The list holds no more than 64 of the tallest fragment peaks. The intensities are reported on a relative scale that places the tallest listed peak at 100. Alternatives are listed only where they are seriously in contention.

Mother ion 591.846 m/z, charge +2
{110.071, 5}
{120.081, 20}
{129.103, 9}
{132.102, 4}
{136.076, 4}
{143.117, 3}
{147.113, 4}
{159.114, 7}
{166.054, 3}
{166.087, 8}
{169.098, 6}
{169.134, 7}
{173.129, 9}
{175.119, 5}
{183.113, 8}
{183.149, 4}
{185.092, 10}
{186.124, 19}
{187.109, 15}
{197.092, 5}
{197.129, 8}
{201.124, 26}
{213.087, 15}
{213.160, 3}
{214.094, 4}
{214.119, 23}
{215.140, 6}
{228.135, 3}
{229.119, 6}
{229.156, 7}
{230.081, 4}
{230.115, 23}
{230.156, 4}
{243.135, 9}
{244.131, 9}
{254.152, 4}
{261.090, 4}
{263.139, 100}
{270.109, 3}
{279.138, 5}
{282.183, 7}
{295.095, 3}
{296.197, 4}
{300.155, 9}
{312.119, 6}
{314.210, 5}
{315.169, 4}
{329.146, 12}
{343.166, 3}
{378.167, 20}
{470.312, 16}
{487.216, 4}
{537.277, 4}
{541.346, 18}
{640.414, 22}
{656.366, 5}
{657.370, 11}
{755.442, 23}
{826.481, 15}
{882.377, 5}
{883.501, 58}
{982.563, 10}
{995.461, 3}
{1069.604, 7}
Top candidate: LSVGADVAPVVR
Assignment confidence: 99%
Lower-ranked matches: none
Calculated mass: 1181.6768 Da | Termini: one end was not made by the enzyme | Order not fixed by the main ion series: P9-V11
Ions assigned:
175.119 → y1
470.312 → y4
541.346 → y5
640.414 → y6
755.442 → y7
826.481 → y8
883.501 → y9
982.563 → y10
1069.604 → y11
201.124 → b2
183.113 → b2-18
282.183 → b3-18
173.129 → a2
228.135 → internal-VGA
244.131 → internal-SVG
296.197 → internal-PVV
315.169 → internal-SVGA

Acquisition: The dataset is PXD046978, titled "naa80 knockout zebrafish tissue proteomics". The analysed material came from Danio rerio. Recorded for this sample: material: gut; genotype: wild type. The digestion used trypsin. Acquisition details: instrument Orbitrap Exploris 480, fragmentation HCD.